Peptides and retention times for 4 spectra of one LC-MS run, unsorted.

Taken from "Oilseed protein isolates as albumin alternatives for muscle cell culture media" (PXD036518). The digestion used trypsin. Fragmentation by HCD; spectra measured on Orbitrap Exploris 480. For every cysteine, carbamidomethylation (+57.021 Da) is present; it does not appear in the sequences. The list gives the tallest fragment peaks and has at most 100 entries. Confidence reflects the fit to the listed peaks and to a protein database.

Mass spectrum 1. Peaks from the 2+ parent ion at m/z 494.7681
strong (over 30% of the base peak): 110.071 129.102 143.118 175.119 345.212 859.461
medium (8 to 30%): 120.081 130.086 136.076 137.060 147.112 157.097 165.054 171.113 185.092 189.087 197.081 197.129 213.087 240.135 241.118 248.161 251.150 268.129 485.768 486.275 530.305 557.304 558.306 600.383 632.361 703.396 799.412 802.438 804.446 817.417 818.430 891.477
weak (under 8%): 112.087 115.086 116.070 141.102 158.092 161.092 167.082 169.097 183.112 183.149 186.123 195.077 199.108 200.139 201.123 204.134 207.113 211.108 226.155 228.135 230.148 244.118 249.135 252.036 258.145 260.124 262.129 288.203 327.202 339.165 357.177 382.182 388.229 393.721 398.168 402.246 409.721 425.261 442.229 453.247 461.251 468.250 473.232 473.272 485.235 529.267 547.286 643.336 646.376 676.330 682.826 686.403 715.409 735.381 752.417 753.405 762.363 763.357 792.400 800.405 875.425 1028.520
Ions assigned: {"147.11": "y1", "248.16": "y2", "345.21": "y3", "632.36": "y6", "703.40": "y7", "804.45": "y8", "891.48": "y9", "185.09": "b2", "357.18": "b4", "129.10": "y1-H2O", "130.09": "y1-NH3", "230.15": "y2-H2O", "327.20": "y3-H2O", "393.72": "y8-H2O^2+", "167.08": "b2-H2O", "268.13": "b3-H2O", "339.17": "b4-H2O", "157.10": "a2", "258.15": "a3", "485.77": "precursor-H2O^2+", "260.12": "internal-STA"}
Ranked matches:
1. PSTASSIPTK [0.99]
RT (min): 31.5

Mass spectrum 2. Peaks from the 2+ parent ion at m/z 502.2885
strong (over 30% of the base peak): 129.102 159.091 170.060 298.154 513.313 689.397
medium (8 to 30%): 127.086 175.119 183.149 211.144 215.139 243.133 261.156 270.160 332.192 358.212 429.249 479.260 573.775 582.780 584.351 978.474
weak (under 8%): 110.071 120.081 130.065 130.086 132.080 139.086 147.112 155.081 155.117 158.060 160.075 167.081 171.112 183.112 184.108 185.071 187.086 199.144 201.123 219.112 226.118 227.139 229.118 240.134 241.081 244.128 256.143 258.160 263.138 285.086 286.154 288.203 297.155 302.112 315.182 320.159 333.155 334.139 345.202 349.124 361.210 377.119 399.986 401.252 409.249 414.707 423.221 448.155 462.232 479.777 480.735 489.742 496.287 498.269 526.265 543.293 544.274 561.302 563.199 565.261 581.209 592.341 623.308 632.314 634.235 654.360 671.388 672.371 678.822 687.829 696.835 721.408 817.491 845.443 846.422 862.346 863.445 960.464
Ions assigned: {"147.11": "y1", "261.16": "y2", "332.19": "y3", "479.26": "y4", "240.13": "y4^2+", "592.34": "y5", "689.40": "y6", "345.20": "y6^2+", "817.49": "y7", "409.25": "y7^2+", "315.18": "b2", "129.10": "y1-H2O", "130.09": "y1-NH3", "244.13": "y2-NH3", "462.23": "y4-NH3", "672.37": "y6-NH3", "298.15": "b2-NH3", "333.16": "internal-FAN", "358.21": "internal-PIF", "429.25": "internal-PIFA", "543.29": "internal-PIFAN", "120.08": "imm F", "159.09": "imm W"}
Ranked matches:
1. WKPIFANK [0.99]
RT (min): 42.8

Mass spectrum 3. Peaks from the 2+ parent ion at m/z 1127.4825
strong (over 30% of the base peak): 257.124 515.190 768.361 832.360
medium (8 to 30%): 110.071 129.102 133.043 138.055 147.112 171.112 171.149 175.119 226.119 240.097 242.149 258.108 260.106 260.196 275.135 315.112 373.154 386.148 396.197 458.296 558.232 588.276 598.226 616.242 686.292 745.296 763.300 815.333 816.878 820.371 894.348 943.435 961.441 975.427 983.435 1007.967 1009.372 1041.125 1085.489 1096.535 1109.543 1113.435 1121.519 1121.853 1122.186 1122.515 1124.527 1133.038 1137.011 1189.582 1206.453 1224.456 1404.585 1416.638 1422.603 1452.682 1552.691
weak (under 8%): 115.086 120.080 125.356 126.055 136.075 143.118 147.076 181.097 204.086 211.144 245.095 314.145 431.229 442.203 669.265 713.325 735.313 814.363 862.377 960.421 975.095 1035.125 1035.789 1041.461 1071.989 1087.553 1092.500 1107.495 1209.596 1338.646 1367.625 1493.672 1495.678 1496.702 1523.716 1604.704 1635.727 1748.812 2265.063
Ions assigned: {"147.08": "y1", "275.14": "y2", "588.28": "y5", "735.31": "y6", "832.36": "y7", "960.42": "y8", "713.33": "b7", "814.36": "b8", "961.44": "b9", "1092.50": "b10", "1422.60": "b13", "257.12": "y2-H2O", "258.11": "y2-NH3", "442.20": "y4-H2O", "768.36": "y7-CH4SO", "815.33": "y7-NH3", "943.44": "b9-H2O", "1404.59": "b13-H2O", "171.15": "a2", "314.15": "internal-QGQ", "315.11": "internal-PGC", "373.15": "internal-QPM(+15.99)", "386.15": "internal-PGCA", "515.19": "internal-PGCAE", "558.23": "internal-PM(+15.99)QGQ", "616.24": "internal-PGCAET", "686.29": "internal-PM(+15.99)QGQQ", "120.08": "imm F", "133.04": "imm C(cam)"}
Ranked matches:
1. VVPGCAETFMDSQPM(+15.99)QGQQQ [0.95]
RT (min): 50.8

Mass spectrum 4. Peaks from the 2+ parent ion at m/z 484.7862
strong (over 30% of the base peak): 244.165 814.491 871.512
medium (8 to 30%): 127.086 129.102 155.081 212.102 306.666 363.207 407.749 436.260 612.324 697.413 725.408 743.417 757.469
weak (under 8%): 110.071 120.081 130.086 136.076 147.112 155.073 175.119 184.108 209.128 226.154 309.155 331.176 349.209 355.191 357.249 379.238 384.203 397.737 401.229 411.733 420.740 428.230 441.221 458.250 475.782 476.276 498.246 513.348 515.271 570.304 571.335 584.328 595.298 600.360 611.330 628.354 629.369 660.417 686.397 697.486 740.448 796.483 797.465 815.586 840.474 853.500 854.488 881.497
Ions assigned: {"147.11": "y1", "244.17": "y2", "357.25": "y3", "513.35": "y4", "660.42": "y5", "757.47": "y6", "379.24": "y6^2+", "814.49": "y7", "407.75": "y7^2+", "871.51": "y8", "436.26": "y8^2+", "155.08": "b2", "212.10": "b3", "309.16": "b4", "612.32": "b6", "306.67": "b6^2+", "725.41": "b7", "363.21": "b7^2+", "411.73": "b8^2+", "129.10": "y1-H2O", "130.09": "y1-NH3", "226.15": "y2-H2O", "740.45": "y6-NH3", "797.47": "y7-NH3", "854.49": "y8-NH3", "595.30": "b6-NH3", "127.09": "a2", "184.11": "a3", "584.33": "a6", "697.41": "a7", "475.78": "precursor-H2O^2+", "476.28": "precursor-NH3^2+", "401.23": "internal-PFR", "458.25": "internal-GPFR", "120.08": "imm F"}
Ranked matches:
1. PGGPFRIPK [0.99]
RT (min): 35.7